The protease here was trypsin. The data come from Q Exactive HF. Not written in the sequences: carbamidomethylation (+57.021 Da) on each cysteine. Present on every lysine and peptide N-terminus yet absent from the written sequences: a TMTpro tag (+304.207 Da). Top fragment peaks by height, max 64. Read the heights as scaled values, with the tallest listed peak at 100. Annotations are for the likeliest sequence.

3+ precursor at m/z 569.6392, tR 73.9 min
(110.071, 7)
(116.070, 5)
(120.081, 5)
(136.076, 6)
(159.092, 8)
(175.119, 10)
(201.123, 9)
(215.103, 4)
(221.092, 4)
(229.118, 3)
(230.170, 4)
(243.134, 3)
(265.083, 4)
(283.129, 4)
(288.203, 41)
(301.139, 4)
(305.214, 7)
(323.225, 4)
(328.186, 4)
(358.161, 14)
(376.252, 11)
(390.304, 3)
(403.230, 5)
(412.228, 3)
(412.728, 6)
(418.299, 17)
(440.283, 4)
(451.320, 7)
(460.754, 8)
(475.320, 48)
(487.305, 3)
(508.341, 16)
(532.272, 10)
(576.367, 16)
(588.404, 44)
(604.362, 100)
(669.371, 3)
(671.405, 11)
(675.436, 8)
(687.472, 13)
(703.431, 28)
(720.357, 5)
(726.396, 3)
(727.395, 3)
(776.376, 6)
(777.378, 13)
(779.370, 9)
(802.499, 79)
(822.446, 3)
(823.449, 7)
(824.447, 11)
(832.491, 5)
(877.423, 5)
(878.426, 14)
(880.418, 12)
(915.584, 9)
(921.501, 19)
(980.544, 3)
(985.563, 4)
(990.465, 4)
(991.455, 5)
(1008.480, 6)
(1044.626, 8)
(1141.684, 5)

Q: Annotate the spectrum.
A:
mz,ion
159.09,immonium W
175.12,y1
288.20,y2
305.21,intact tag
358.16,int(EDL)
390.30,a1
403.23,y3
418.30,b1
475.32,b2
532.27,y4
576.37,a3
604.36,b3
675.44,a4
703.43,b4

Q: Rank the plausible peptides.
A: LGEVQTGWEDLR [0.99]

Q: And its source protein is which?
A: Spectrin beta chain, non-erythrocytic 2 (Sptbn2, Q9QWN8), residues 1040 to 1051.

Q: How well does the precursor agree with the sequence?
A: theoretical_mz=569.6393; error=-0.1 ppm.

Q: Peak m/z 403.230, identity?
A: Ion: y3. m/z: 403.230. Corresponds to the last 3 residues (DLR), charge 1+.

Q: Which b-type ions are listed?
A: b1, b2, b3 and b4.